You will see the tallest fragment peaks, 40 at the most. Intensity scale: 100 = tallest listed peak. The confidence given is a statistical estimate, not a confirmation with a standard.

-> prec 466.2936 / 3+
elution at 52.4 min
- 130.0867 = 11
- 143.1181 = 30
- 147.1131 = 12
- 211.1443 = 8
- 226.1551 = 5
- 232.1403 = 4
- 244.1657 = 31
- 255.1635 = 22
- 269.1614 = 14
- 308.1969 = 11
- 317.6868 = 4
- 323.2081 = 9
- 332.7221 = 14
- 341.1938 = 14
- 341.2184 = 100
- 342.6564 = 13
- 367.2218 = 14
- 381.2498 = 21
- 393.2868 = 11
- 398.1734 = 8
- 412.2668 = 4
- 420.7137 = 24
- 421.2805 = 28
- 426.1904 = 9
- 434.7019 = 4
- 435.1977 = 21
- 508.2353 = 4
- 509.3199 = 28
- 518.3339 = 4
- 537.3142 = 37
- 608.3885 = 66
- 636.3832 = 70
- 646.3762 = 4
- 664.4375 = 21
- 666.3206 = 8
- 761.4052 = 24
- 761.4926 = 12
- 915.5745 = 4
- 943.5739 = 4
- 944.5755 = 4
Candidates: {"PSRPVVPPLIPPK": "almost certain, 99%"}
Molecular formula: C67H113N17O15
Calculated monoisotopic mass: 1395.8602 Da
Mass error: -0.9 ppm
Share of listed intensity explained: 74%
Bonds covered: 8 of 12
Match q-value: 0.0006
Organism: Mus musculus
Order not fixed by the main ion series: P1-R3, P4-V5, P8-L9
Interpreted peaks:
ion	m/z
y1-NH3	130.0867
y1	147.1131
internal PL	211.1443
y2-H2O	226.1551
y2	244.1657
b5++	269.1614
internal PPL	308.1969
y3-H2O	323.2081
y6++	332.7221
b3	341.1938
y3	341.2184
b7++	367.2218
y7++	381.2498
internal PPLI	421.2805
a5	509.3199
internal PPLIP	518.3339
b5	537.3142
a6	608.3885
b6	636.3832
y6	664.4375
y7	761.4926
a9	915.5745
b9	943.5739
b9 13C	944.5755

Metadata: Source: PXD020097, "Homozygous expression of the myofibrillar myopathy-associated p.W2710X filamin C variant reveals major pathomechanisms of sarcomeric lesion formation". The sample is from Mus musculus. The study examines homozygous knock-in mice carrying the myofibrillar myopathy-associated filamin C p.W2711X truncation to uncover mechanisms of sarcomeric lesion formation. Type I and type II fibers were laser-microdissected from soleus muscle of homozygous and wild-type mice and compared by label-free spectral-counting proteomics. Experimental condition: material: soleus muscle fiber sarcoplasm, laser-microdissected; extract: tryptic digest. Enzymatic digestion was performed using trypsin. Mass spectrometer: Q Exactive.